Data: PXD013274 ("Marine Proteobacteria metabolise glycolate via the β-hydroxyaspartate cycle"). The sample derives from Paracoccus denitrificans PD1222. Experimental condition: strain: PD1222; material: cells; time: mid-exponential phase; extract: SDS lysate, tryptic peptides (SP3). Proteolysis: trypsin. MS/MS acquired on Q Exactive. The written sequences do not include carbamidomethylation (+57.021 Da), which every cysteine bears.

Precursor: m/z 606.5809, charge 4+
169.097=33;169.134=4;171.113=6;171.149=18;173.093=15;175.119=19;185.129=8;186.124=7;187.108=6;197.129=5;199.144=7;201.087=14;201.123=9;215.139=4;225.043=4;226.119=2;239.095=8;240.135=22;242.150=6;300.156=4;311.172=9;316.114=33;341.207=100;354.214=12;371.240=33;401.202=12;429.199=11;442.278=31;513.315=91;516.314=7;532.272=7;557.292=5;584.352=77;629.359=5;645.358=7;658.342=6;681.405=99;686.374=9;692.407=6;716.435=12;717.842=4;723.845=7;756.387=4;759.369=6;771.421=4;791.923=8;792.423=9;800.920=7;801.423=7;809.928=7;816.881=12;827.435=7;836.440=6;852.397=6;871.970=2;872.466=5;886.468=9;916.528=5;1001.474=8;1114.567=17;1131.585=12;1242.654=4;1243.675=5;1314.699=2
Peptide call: AEDIKTLDDLKSVATAAPAAAPVR (90%)
Theoretical neutral mass: 2422.3068 Da | Precursor error: -5.1 ppm | Backbone bonds with an ion: 17 of 23 | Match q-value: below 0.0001 | Order not fixed by the main ion series: A1-E2, S12-T15, P22-V23
Identified fragments: 169.097 [internal-AP] | 169.134 [internal-PV-CO] | 171.113 [internal-VA] | 173.093 [a2] | 175.119 [y1] | 186.124 [y3^2] | 187.108 [internal-SV] | 197.129 [internal-PV] | 201.087 [b2] | 215.139 [internal-TL] | 240.135 [internal-AAP] | 311.172 [internal-AAPA] | 316.114 [b3] | 341.207 [y7^2] | 354.214 [y3-NH3] | 371.240 [y3] | 401.202 [a4] | 429.199 [b4] | 442.278 [y4] | 513.315 [y5] | 557.292 [b5] | 584.352 [y6] | 658.342 [b6] | 681.405 [y7] | 771.421 [b7] | 791.923 [b15-H2O^2] | 792.423 [b15-H2O^2 13C] | 800.920 [b15^2] | 801.423 [b15^2 13C] | 827.435 [b16-H2O^2] | 836.440 [b16^2] | 871.970 [b17^2] | 1001.474 [b9] | 1114.567 [b10] | 1242.654 [b11]